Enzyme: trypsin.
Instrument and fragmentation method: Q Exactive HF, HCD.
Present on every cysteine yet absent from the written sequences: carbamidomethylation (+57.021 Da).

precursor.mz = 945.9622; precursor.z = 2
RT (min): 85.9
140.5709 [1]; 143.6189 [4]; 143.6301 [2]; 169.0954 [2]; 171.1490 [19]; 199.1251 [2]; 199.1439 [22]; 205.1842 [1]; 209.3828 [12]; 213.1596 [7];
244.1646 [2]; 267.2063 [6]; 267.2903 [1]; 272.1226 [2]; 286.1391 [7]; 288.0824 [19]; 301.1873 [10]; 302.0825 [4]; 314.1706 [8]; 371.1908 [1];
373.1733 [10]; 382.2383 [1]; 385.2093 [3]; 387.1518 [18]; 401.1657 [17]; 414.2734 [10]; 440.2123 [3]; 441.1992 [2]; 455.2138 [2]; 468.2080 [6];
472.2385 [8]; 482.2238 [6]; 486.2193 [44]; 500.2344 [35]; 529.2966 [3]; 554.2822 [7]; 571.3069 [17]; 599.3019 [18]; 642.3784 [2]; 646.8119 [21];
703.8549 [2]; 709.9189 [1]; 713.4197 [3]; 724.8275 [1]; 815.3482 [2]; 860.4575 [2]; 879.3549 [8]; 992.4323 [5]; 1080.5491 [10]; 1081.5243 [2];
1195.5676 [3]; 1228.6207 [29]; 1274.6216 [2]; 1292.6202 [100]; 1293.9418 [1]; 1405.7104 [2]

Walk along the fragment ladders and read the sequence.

The precursor has m/z 945.9622 and charge 2+, which gives a neutral mass of 1889.910 Da.

Series: y; read from: C-terminus; start: water plus a proton (19.018):
y2 244.1646: +225.1468 = maybe K + P; order not shown
y3 301.1873: +57.0227 = G
y4 414.2734: +113.0861 = L/I
y5 529.2966: +115.0232 = D
y6 642.3784: +113.0818 = L/I
y7 713.4197: +71.0413 = A
y8 860.4575: +147.0378 = M(+15.99)
y10 1080.5491: +220.0916 = maybe G + Y; order not shown
y11 1195.5676: +115.0185 = D
y12 1292.6202: +97.0526 = P
y13 1405.7104: +113.0902 = L/I
Remaining mass between the last y ion and MH+: 485.21 = unidentified residues

b series | from N-terminus | start H+ (1.007):
b2 199.1439: +198.1366 = tentatively V + V
b3 314.1706: +115.0267 = D
b4 371.1908: +57.0202 = G
b5 486.2193: +115.0285 = D
b6 599.3019: +113.0826 = L/I

What the steps support is [198.1366 Da]DGDLPD[220.0916 Da]M(+15.99)ALDLG[225.1468 Da]; they leave the rest open. Each L may be isoleucine.

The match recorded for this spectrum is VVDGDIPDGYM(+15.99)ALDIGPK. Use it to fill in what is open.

VV weighs 198.137, for the gap of 198.1366.
GY weighs 220.085, for the gap of 220.0916.
PK weighs 225.148, for the gap of 225.1468.
Its calculated mass is 1889.908 Da, and the precursor gives 1889.910.

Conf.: 99%
Peak identities: 1292.6202: y12, 486.2193: b5, 1228.6207: y12-CH4SO, 199.1439: b2, 646.8119: y12^2+, 171.1490: a2, 288.0824: int. DGD, 599.3019: b6, 387.1518: int. VDGD, 401.1657: int. DGDI, 571.3069: a6, 1080.5491: y10, 414.2734: y4, 301.1873: y3, 314.1706: b3, 286.1391: int. GDI, 468.2080: b5-H2O, 529.2966: y5, 1195.5676: y11, 713.4197: y7, 244.1646: y2, 272.1226: int. VDG, 1405.7104: y13, 860.4575: y8, 642.3784: y6, 1274.6216: y12-H2O, 441.1992: int. DIPD, 371.1908: b4